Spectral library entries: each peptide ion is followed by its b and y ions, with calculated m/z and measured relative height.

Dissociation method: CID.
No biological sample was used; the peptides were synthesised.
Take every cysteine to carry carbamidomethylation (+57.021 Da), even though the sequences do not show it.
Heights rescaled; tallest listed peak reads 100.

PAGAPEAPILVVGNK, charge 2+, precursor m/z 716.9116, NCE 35
226.119|9 (b3)
297.156|23 (b4)
318.177|3 (y3)
417.246|7 (y4)
516.314|2 (y5)
523.251|3 (b6)
568.837|12 (y11++)
594.288|9 (b7)
604.356|2 (y12++)
629.398|3 (y6)
804.425|2 (b9)
839.535|17 (y8)
910.572|7 (y9)
917.509|2 (b10)
1016.578|6 (b11)
1039.615|2 (y10)
1115.646|4 (b12)
1136.667|100 (y11)
1207.704|1 (y12)
1264.726|7 (y13)

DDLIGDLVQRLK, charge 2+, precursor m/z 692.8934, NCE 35
231.061|3 (b2)
260.197|2 (y2)
344.145|28 (b3)
378.758|4 (y6++)
416.298|13 (y3)
436.272|1 (y7++)
457.229|10 (b4)
464.782|14 (y8++)
514.251|4 (b5)
521.324|28 (y9++)
544.357|22 (y4)
563.299|5 (b10++)
577.866|100 (y10++)
619.841|2 (b11++)
629.278|13 (b6)
635.380|57 (y11++)
643.425|24 (y5)
742.362|6 (b7)
756.509|49 (y6)
841.430|5 (b8)
871.536|15 (y7)
928.557|98 (y8)
1041.641|14 (y9)
1125.590|9 (b10)
1238.674|12 (b11)

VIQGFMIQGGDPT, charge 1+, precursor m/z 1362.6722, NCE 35
545.308|2 (b5)
574.247|5 (y6)
676.349|10 (b6)
687.331|4 (y7)
789.433|25 (b7)
818.371|3 (y8)
917.491|28 (b8)
965.440|1 (y9)
974.513|13 (b9)
1022.461|5 (y10)
1031.534|9 (b10)
1146.561|100 (b11)
1150.520|7 (y11)
1243.614|3 (b12)